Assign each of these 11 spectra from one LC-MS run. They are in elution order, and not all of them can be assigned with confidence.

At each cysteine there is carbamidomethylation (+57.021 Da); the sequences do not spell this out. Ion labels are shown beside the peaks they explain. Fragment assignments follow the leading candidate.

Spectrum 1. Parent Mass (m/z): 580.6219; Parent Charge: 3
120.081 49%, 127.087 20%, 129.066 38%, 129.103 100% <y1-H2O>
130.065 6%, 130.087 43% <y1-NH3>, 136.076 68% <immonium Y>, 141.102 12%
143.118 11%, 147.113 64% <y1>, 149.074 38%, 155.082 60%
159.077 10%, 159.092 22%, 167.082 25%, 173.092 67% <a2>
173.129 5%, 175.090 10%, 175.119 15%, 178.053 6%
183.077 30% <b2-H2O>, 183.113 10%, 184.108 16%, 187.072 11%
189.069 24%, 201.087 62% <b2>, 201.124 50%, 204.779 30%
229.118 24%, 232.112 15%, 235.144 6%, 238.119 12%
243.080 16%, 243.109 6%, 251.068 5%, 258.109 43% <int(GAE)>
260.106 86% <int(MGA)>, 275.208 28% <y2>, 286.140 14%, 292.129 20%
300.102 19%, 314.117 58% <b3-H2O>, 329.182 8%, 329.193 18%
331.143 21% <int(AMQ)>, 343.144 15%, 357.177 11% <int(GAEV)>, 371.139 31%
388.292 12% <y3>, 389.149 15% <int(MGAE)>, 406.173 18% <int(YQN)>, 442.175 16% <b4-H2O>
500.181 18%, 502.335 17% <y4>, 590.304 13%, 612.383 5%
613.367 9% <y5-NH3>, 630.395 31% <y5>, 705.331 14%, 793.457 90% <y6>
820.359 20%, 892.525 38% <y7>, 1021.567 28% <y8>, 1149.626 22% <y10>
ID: EAMQMGAEVYQNLKK, firm, 99%
Neutral mass: 1738.844 Da

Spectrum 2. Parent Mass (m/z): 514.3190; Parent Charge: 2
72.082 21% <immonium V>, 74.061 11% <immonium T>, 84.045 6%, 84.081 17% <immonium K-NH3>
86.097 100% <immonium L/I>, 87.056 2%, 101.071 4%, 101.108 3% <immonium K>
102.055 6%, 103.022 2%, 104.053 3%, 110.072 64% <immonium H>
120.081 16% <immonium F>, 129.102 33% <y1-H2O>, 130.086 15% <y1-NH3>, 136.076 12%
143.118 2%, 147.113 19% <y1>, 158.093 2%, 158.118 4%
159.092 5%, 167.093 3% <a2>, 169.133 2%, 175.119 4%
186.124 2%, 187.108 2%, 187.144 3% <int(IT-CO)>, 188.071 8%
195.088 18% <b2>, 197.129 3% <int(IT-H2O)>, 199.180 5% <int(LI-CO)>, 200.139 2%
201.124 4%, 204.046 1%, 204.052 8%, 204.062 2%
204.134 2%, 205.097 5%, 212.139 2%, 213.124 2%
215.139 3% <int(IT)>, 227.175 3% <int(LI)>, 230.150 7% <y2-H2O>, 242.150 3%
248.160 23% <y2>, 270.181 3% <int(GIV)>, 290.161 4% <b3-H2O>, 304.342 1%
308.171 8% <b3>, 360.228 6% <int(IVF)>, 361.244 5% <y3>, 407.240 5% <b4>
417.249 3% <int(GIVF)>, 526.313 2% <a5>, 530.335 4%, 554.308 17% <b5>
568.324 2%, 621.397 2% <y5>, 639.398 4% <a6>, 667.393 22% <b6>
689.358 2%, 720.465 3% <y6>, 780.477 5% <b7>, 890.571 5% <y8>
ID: HGIVFLITK, firm, 99%
Neutral mass: 1026.623 Da

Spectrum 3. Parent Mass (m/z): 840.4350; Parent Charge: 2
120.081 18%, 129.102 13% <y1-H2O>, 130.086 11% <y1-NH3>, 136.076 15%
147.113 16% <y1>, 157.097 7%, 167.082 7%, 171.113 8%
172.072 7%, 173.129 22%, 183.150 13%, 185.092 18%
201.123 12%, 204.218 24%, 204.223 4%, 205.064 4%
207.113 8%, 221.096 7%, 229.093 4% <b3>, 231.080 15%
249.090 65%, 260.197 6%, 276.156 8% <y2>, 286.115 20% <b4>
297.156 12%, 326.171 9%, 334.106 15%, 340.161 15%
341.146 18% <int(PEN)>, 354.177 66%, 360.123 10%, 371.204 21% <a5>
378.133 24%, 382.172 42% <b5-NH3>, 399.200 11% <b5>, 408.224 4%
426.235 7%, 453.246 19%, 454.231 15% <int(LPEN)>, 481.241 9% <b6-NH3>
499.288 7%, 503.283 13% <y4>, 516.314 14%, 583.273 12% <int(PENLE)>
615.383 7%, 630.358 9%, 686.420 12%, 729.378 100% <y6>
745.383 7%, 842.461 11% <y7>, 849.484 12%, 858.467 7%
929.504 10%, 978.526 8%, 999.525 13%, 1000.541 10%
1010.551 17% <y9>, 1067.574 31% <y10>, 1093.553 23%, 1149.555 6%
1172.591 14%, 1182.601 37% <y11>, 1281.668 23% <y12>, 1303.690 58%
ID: GGNGLVDGPALPENLEK, firm, 99%
Neutral mass: 1678.855 Da

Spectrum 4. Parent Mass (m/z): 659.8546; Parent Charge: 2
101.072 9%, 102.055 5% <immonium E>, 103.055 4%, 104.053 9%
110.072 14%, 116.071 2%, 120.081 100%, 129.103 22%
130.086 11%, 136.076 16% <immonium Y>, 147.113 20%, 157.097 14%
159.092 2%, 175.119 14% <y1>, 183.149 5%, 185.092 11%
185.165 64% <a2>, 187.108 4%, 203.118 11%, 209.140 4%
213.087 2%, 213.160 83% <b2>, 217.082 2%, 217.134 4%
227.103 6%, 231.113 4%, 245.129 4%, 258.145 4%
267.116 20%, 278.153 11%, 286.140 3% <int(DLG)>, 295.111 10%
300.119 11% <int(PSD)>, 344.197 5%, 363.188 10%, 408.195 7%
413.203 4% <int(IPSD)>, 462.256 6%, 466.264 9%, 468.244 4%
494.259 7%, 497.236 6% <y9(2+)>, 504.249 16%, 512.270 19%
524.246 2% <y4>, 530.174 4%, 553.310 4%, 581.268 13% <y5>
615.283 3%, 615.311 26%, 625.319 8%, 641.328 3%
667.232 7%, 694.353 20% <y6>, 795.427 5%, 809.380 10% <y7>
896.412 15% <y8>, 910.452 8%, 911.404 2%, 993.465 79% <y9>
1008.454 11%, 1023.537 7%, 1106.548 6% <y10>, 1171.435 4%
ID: LVIPSDLGYGER, firm, 99%
Neutral mass: 1317.695 Da

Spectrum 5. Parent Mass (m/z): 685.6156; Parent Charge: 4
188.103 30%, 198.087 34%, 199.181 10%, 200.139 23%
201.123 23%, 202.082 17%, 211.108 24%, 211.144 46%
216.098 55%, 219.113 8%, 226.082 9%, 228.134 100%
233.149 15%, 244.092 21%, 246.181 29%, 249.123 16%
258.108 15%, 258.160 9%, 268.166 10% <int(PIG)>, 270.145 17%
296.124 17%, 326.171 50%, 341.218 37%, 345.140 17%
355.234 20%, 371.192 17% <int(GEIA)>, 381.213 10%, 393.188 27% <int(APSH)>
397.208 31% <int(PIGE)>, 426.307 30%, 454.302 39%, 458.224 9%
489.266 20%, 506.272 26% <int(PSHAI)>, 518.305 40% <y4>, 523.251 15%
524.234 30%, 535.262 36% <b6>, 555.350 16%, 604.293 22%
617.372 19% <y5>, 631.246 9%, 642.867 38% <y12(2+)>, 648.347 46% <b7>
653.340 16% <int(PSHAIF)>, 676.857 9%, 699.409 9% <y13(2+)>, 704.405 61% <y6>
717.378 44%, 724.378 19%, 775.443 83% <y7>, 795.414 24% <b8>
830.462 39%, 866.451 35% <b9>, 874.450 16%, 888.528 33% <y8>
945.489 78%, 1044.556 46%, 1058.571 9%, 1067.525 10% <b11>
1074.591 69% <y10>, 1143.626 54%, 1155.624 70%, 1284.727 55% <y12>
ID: AAPSHAIFASNTSSLPIGEIASVTNRK, firm, 99%
Neutral mass: 2738.433 Da

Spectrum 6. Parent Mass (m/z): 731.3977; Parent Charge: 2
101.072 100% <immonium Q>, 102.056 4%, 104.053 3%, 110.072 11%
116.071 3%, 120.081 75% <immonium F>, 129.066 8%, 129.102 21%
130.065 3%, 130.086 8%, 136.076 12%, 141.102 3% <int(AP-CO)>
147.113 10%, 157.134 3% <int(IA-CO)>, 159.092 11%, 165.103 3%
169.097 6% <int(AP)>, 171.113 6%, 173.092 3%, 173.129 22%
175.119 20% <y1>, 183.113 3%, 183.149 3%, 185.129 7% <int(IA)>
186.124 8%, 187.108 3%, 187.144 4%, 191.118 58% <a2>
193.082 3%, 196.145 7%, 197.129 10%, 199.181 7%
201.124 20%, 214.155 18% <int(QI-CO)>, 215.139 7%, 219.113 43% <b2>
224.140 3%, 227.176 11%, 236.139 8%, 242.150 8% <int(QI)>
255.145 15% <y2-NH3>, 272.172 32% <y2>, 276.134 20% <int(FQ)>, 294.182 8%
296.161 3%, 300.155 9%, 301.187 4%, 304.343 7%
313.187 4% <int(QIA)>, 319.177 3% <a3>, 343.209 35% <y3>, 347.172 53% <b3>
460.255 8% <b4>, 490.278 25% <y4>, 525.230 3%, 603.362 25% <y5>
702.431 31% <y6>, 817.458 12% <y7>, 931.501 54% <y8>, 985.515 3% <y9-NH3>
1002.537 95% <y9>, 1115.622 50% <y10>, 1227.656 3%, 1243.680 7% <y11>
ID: AFQIANDVLFAPR, firm, 99%
Neutral mass: 1460.781 Da

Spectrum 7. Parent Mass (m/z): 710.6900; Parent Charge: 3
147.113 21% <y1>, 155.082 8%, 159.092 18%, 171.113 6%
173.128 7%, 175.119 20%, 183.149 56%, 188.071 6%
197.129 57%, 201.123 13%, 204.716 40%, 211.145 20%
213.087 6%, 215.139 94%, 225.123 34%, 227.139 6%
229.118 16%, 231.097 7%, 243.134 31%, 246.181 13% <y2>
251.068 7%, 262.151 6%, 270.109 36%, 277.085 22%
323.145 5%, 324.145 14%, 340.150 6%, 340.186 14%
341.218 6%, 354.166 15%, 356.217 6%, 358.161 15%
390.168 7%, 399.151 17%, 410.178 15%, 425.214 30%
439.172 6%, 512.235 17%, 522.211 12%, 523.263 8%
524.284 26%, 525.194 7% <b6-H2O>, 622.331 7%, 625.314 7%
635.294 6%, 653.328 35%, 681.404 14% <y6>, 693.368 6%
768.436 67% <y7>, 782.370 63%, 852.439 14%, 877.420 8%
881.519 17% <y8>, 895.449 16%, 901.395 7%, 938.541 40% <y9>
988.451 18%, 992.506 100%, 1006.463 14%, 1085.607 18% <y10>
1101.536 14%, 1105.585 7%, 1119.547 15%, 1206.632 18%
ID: SGPGDELLEM[Oxidation]FGISANHIVK, good, 90%
Neutral mass: 2129.048 Da
Probable second peptide in the scan: ELEIDWHTIPIEEVYSR (3+), giving y1 175.119, b2 243.134, y2 262.151, y3 425.214, y4 524.284, y5 653.328, y6 782.370, y7 895.449, y8 992.506, y9 1105.585, y10 1206.632

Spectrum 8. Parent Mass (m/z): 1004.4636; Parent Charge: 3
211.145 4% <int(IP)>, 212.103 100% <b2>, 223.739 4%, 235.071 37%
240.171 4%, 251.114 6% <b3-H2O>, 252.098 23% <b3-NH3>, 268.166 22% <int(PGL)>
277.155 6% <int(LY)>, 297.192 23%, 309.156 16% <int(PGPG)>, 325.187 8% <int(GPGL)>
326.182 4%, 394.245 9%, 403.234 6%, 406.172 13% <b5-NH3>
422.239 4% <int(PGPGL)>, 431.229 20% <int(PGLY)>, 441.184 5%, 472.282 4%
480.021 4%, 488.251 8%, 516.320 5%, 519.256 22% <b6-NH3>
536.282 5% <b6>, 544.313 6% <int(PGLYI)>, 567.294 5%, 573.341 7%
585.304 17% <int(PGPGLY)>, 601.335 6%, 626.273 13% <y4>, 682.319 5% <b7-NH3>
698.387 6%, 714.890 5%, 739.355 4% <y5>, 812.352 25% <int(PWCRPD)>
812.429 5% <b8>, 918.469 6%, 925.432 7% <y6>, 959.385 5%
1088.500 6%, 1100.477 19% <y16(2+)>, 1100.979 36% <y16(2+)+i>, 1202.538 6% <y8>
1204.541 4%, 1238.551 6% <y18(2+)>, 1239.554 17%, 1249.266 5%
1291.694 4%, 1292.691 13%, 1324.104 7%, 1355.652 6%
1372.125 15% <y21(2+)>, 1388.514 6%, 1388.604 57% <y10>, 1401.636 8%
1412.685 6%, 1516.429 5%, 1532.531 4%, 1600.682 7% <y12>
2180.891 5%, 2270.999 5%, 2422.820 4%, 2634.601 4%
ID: NPGPGLYIPWCRPDGEYNWLQCYR, good, 90%
Neutral mass: 3010.369 Da

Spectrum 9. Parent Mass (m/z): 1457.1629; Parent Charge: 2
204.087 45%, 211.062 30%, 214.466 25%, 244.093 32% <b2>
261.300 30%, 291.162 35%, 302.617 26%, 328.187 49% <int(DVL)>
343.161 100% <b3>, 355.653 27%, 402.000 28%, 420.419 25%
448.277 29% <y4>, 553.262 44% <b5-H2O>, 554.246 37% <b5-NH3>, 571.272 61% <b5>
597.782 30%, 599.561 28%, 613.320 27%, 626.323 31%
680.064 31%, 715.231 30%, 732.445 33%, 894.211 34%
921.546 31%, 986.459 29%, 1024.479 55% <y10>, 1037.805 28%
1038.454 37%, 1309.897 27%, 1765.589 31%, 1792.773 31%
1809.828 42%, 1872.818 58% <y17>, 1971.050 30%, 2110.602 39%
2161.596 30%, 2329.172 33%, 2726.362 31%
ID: QDVLDVAWNPFDDNM[Oxidation]IASSSEDTTVK, tentative, 60%
Neutral mass: 2912.311 Da

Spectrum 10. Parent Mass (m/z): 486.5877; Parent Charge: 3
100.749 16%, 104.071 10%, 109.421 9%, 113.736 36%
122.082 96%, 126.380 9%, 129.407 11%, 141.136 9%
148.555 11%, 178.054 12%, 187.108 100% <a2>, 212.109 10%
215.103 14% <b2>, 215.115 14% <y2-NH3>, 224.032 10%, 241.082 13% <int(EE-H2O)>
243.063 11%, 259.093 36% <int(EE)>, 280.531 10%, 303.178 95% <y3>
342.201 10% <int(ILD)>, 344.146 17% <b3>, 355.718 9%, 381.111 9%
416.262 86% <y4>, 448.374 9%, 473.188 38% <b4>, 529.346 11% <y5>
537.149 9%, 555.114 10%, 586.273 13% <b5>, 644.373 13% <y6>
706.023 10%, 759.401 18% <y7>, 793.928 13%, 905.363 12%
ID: DVEEILDDLIAGR, firm, 99%
Neutral mass: 1456.741 Da

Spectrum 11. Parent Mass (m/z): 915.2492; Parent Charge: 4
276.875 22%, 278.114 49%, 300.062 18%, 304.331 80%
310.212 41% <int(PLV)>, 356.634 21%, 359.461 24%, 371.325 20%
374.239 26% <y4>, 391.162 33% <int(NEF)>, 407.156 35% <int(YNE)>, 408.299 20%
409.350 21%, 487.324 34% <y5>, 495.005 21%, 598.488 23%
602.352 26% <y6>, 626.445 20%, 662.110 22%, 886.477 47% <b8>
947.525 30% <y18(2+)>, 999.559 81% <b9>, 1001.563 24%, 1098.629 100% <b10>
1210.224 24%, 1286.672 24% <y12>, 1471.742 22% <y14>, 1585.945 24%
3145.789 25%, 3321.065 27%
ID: ILGAQQQFIVYNEFLPLVLGQHTIDAFDLGLGK, good, 90%
Neutral mass: 3656.968 Da

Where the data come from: The digestion used trypsin. The mass spectrometer was Q Exactive.